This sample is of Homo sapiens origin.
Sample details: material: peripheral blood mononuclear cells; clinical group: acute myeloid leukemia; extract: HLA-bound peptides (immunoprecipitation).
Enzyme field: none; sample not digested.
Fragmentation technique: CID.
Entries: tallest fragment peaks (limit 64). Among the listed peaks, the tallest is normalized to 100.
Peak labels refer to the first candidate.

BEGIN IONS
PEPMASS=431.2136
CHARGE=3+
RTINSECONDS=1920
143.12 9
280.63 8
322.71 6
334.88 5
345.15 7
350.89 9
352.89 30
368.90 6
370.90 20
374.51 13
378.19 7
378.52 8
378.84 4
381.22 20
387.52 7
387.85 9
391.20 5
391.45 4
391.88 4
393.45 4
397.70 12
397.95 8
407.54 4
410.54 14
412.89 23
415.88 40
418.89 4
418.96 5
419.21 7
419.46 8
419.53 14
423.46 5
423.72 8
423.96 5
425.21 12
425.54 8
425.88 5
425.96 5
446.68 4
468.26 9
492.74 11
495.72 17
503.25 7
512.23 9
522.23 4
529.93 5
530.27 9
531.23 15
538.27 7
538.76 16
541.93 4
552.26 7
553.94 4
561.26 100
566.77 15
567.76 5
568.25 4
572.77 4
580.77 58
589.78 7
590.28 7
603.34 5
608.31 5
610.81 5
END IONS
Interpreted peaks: 603.34 y5 | 492.74 y8^2 | 561.26 y9^2 | 374.51 y9^3 | 610.81 y10^2 | 407.54 y10^3 | 280.63 b5^2 | 345.15 b6^2 | 531.23 b9^2 | 580.77 b10^2 | 552.26 y9-18^2 | 522.23 b9-18^2 | 143.12 a2 | 425.21 prec-18^3 | 425.54 prec-17^3
Top candidate: AVHHDEEKDVI, 99%
Mass error: -1.1 ppm | Intensity explained: 37% | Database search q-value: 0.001 | From protein: NADPH oxidase 2 (CYBB, P04839) | Protein positions: 492-502 | Precursor neutral mass: 1290.619 Da | Order not shown by the fragments: H4-D5, E7-D9